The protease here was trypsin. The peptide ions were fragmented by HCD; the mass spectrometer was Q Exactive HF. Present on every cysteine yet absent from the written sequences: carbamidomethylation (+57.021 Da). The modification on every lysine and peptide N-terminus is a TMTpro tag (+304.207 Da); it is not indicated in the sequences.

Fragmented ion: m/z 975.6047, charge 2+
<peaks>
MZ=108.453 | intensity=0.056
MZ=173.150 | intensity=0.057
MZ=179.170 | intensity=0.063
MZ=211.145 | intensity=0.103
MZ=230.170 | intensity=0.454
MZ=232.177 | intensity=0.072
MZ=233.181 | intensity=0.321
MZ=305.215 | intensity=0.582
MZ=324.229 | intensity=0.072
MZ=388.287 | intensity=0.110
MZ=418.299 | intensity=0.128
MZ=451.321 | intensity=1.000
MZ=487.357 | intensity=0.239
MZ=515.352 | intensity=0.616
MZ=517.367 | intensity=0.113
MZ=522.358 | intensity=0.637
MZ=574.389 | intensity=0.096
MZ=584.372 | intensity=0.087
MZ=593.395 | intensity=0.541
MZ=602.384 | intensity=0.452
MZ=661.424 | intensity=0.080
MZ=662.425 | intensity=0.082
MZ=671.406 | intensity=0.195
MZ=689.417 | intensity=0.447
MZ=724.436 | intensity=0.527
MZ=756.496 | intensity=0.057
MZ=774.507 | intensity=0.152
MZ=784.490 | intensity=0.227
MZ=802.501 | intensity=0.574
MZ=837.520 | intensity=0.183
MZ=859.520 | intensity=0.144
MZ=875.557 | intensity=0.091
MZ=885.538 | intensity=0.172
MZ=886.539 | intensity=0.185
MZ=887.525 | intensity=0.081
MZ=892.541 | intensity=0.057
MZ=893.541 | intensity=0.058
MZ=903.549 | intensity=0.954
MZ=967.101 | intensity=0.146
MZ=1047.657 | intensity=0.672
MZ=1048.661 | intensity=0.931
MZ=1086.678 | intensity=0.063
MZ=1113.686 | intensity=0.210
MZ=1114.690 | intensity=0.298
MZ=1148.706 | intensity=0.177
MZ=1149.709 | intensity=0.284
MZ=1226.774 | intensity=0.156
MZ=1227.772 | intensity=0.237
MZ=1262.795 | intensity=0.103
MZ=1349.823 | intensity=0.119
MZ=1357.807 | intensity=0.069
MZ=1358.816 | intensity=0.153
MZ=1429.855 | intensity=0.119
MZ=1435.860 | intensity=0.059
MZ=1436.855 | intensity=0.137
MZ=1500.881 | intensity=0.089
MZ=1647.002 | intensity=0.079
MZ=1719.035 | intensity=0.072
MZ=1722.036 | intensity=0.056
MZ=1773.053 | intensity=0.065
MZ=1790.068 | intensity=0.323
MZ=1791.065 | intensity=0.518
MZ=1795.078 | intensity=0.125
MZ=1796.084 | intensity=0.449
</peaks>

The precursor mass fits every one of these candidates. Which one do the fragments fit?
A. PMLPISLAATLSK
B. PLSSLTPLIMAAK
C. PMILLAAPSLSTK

PLSSLTPLIMAAK, candidate B.

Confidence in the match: 99%
Matched peaks: 211.145: internal PL | 305.215: tag ion | 324.229: internal PLI | 451.321: y1+ | 487.357: a2+ | 515.352: b2+ | 522.358: y2+ | 574.389: a3+ | 584.372: b3-H2O+ | 593.395: y3+ | 602.384: b3+ | 661.424: a4+ | 671.406: b4-H2O+ | 689.417: b4+ | 724.436: y4+ | 774.507: a5+ | 784.490: b5-H2O+ | 802.501: b5+ | 837.520: y5+ | 875.557: a6+ | 885.538: b6-H2O+ | 886.539: b6-H2O+ M+1 | 903.549: b6+ | 1047.657: y7+ | 1113.686: b8+ | 1148.706: y8+ | 1226.774: b9+ | 1357.807: b10+ | 1435.860: y11+